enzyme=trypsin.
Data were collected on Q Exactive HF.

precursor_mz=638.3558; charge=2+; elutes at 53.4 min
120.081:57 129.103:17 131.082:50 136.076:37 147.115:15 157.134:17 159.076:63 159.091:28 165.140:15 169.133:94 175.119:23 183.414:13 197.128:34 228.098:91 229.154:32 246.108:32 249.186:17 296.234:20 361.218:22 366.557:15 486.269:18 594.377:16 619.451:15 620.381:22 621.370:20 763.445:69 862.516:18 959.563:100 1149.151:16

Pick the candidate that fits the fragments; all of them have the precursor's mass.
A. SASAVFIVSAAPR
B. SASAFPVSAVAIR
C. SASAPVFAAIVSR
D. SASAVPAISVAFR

Option C.

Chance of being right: 99%
Peaks accounted for: 959.563 y9, 169.133 internal PV-CO, 228.098 b3-H2O, 763.445 y7, 159.076 b2, 120.081 immonium F, 131.082 a2, 197.128 internal PV, 246.108 b3, 175.119 y1, 361.218 y3, 862.516 y8, 486.269 internal PVFAA